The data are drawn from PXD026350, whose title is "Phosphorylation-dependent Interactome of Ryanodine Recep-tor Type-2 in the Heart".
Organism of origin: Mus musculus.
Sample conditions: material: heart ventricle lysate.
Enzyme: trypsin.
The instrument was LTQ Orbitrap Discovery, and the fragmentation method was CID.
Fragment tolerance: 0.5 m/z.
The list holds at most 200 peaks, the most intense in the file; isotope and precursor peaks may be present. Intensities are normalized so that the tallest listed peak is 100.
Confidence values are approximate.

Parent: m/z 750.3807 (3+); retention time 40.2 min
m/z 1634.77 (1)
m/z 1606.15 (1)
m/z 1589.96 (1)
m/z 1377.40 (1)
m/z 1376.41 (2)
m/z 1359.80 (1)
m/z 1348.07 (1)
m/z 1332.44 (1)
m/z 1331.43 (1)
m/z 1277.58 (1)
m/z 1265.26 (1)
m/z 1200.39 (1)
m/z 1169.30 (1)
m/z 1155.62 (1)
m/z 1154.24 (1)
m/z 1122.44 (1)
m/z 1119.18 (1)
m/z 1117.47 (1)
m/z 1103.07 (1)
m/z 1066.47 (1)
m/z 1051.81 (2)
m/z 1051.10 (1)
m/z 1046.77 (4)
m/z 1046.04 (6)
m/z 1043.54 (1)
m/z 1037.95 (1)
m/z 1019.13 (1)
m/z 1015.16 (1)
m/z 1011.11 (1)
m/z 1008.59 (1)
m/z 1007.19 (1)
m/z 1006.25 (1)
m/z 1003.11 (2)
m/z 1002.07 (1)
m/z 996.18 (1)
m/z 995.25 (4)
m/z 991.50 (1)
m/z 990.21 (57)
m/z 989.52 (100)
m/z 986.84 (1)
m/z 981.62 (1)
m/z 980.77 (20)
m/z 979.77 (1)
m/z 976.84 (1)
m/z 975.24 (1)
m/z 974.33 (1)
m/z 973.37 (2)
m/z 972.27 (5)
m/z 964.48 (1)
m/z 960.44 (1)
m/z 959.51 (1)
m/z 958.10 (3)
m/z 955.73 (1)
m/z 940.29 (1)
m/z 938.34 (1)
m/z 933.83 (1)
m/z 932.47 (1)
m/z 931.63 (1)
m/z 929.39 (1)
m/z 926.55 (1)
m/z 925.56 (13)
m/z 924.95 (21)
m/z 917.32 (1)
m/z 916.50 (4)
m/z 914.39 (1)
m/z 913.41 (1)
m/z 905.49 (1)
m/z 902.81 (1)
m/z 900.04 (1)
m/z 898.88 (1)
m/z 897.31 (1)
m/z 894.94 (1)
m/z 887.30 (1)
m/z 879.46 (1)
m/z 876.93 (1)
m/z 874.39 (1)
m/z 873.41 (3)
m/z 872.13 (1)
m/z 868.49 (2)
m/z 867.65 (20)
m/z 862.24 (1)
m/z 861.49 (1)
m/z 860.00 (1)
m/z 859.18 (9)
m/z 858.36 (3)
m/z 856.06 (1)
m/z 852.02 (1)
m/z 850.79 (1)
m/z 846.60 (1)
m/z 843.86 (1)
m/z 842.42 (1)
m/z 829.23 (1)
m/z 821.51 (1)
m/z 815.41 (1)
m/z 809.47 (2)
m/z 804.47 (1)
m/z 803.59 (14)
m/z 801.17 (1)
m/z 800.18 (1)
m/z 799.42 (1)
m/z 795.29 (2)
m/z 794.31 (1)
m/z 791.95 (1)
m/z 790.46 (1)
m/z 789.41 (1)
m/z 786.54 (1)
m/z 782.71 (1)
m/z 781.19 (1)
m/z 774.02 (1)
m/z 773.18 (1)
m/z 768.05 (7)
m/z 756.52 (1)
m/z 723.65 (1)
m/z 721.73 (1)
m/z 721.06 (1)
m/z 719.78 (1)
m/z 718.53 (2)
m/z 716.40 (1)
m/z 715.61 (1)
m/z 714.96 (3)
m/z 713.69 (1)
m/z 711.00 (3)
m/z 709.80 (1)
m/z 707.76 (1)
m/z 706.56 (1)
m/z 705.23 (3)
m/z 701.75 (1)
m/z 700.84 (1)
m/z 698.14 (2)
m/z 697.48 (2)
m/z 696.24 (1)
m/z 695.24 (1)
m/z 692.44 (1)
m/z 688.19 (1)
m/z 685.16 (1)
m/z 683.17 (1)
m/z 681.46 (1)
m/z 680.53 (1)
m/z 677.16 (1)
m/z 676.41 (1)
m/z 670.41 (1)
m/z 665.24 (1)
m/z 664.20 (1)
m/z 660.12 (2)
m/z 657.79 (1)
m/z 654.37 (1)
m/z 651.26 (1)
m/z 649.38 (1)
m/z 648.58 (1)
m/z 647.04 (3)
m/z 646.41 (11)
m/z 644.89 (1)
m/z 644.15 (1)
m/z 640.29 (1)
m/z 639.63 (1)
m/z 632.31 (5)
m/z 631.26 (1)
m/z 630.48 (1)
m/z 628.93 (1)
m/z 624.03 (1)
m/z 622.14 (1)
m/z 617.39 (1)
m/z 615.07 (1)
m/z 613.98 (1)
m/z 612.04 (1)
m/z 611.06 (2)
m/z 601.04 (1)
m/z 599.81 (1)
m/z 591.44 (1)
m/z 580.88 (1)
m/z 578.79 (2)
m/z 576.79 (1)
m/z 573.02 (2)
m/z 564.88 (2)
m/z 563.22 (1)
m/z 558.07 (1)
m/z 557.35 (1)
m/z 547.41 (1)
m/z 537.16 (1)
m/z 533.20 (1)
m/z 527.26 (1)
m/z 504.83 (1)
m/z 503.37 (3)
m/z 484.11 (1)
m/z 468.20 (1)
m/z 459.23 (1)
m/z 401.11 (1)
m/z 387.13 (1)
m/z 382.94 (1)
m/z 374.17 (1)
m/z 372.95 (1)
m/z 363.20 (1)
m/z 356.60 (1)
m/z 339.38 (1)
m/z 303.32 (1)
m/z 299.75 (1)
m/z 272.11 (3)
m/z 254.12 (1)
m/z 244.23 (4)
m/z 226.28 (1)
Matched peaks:
m/z 503.37: y4
m/z 632.31: y5 +E
m/z 873.41: y7 +KL
m/z 972.27: y8 +V
m/z 646.41: y10(2+) +YR
m/z 711.00: y11(2+) +E
m/z 768.05: y12(2+) +N
m/z 803.59: y13(2+) +A
m/z 867.65: y14(2+) +Q
m/z 924.95: y15(2+) +D
m/z 989.52: y16(2+) +E
m/z 660.12: y16(3+)
m/z 1046.04: y17(2+) +L
m/z 272.11: b2 +[Carbamidomethyl]-TL
m/z 1376.41: b11
m/z 858.36: y14-H2O(2+)
m/z 244.23: a2
m/z 980.77: y16-H2O(2+) or y16-NH3(2+)
m/z 874.39: y7 13C
m/z 973.37: y8 13C
m/z 1377.40: b11 13C
Assignment: [Carbamidomethyl]-TLEDQANEYRVKLEEAQR
Posterior probability: 85%
Alternatives: another sequence or form - 15%
Modified residues: carbamidomethylation on the N-terminus | Precursor mass error: +5.3 ppm | Explained intensity: 49% | Backbone bonds with an ion: 12 of 17 | Organism: Mus musculus | Order not shown by the fragments: Y9-R10, K12-L13, E15-R18